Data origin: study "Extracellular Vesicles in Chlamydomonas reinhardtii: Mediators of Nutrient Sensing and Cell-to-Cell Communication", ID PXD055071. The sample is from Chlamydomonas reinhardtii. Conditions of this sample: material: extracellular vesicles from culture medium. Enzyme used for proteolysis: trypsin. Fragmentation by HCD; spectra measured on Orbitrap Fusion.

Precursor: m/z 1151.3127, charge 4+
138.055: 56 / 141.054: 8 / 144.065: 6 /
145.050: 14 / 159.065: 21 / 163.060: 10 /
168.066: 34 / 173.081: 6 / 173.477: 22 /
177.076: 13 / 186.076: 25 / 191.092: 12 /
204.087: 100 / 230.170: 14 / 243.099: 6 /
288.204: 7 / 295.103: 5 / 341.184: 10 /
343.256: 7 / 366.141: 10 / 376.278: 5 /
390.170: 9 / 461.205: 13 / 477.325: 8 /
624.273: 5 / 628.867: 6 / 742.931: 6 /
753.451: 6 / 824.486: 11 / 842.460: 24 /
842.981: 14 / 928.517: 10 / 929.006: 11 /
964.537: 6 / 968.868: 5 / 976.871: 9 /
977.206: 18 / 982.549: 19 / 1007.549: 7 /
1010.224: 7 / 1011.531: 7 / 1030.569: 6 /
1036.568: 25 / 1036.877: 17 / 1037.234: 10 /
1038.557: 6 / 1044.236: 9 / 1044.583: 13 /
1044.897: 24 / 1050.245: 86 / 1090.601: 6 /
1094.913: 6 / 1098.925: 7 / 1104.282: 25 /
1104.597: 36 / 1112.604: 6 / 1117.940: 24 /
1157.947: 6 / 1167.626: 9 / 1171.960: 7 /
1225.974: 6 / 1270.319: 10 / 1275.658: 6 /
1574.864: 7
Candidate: unassigned